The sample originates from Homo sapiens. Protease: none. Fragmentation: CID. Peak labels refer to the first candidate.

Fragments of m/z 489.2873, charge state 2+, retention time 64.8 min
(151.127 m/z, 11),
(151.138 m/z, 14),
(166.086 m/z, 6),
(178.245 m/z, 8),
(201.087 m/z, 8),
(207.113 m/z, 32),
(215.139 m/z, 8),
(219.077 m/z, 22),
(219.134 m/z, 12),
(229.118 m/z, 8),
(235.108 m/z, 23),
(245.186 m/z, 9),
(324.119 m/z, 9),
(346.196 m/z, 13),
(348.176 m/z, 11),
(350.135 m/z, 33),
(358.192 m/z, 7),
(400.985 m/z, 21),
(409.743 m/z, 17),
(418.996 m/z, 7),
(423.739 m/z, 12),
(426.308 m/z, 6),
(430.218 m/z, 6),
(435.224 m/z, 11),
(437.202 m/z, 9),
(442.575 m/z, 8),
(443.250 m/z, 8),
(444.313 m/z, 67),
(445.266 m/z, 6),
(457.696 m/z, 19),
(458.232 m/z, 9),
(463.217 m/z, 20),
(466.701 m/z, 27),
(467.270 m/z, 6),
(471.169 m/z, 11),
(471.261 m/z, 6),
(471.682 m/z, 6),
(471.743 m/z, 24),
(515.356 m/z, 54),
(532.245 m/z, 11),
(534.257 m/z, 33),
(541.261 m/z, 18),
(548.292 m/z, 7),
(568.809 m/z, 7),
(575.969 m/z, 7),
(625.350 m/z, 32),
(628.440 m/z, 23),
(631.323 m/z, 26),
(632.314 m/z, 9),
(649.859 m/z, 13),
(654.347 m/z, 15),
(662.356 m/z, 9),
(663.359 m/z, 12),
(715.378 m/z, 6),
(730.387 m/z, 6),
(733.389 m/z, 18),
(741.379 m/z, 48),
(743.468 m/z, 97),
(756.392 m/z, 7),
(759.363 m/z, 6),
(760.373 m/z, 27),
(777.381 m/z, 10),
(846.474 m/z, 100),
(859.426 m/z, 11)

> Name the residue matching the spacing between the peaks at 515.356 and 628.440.
A residue mass of 113.084, that of leucine or isoleucine (L/I), matches the observed gap of 113.084.

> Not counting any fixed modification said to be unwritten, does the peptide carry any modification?
Nope.

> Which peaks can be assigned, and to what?
y2 +LL = 245.186, y5 +AKA = 515.356, y6 +L = 628.440, y7 +D = 743.468, b2 +AY = 235.108, b3 +D = 350.135, b4 +L = 463.217, b5 +A = 534.257, b6 +K = 662.356, b7 +A = 733.389, b8 +L = 846.474, b8^2+ = 423.739, y4-18 = 426.308, b7-18 = 715.378, b7-18^2+ = 358.192, a2 = 207.113, a4 = 435.224, DL internal = 229.118

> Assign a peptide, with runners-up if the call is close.
AYDLAKALL, 0.99

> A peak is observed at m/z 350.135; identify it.
That peak, m/z 350.135, is b3: the first 3 residues (AYD), charge 1+.

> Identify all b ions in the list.
b2, b3, b4, b5, b6, b7 and b8.